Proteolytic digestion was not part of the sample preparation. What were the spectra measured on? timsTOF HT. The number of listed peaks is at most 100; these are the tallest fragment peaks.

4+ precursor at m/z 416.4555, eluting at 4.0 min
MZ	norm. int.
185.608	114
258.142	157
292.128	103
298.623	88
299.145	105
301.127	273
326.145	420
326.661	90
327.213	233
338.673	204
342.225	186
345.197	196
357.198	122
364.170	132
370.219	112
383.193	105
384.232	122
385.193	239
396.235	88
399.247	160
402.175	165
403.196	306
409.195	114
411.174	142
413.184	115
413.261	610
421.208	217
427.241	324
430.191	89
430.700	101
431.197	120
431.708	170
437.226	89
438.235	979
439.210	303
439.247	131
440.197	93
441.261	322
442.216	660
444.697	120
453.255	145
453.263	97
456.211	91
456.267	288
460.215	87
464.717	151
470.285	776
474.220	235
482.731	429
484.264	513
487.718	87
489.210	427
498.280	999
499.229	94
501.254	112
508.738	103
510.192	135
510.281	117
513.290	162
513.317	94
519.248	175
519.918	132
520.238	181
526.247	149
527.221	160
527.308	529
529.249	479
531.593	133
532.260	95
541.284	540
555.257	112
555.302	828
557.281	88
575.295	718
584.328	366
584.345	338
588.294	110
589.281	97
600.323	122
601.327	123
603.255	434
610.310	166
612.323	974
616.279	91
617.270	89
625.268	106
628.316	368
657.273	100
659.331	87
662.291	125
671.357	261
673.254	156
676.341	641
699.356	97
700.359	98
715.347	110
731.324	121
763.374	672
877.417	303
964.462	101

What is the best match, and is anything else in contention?
  AVRGGGGGSSNSTHYQK (confident, 99%)

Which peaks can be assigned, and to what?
[(258.142, "y2-NH3"), (326.145, "internal STH"), (327.213, "b3"), (338.673, "y5^2+"), (370.219, "internal VRGG"), (384.232, "b4"), (402.175, "internal THY"), (409.195, "b14^3+"), (413.261, "a5"), (421.208, "y3-NH3"), (430.700, "y7-NH3^2+"), (438.235, "y3"), (439.210, "y7^2+"), (441.261, "b5"), (470.285, "a6"), (474.220, "y8-NH3^2+"), (482.731, "y8^2+"), (489.210, "internal STHY"), (498.280, "b6"), (526.247, "y9^2+"), (527.308, "a7"), (555.302, "b7"), (557.281, "y4-H2O"), (575.295, "y4"), (584.328, "a8"), (603.255, "y12-NH3^2+"), (612.323, "b8"), (671.357, "a9"), (676.341, "y5"), (699.356, "b9"), (763.374, "y6"), (877.417, "y7"), (964.462, "y8")]

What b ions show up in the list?
b3, b4, b5, b6, b7, b8, b9 and b14.

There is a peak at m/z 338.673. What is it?
What appears at m/z 338.673 is y5^2+, namely the last 5 residues (THYQK), charge 2+.

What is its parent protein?
Kinesin heavy chain isoform 5C (Kif5c, P28738), residues 940 to 956 (other genes whose proteins hold it: 2).

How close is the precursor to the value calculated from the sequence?
Theory gives m/z 416.4540; the error is then +3.5 ppm.